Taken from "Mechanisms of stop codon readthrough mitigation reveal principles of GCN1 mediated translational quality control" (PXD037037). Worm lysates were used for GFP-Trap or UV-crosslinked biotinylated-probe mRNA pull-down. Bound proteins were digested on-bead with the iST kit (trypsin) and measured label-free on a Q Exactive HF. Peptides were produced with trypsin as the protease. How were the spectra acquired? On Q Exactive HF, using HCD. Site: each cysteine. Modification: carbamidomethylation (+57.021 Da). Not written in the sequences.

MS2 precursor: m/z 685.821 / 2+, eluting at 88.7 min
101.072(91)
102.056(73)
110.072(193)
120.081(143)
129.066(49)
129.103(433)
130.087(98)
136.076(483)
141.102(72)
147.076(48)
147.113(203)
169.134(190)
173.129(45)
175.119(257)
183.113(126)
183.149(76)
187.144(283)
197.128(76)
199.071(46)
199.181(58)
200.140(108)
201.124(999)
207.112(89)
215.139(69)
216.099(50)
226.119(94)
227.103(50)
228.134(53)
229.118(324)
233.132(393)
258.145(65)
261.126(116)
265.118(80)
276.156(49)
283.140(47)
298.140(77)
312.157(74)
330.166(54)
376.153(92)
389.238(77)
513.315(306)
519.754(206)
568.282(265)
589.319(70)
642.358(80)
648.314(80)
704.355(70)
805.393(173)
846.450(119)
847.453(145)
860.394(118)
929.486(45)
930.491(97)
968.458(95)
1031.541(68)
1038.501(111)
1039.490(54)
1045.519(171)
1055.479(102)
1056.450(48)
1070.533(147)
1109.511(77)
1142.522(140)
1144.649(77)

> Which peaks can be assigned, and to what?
[(147.113, "y1"), (276.156, "y2"), (389.238, "y3"), (589.319, "y5"), (805.393, "y7"), (968.458, "y8"), (1142.522, "y10"), (229.118, "b2"), (129.103, "y1-H2O"), (130.087, "y1-NH3"), (258.145, "y2-H2O"), (298.140, "b3-H2O"), (201.124, "a2"), (102.056, "Imm-E"), (136.076, "Imm-Y")]

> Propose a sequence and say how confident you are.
{"DLSSYTDAELEK": "99%"}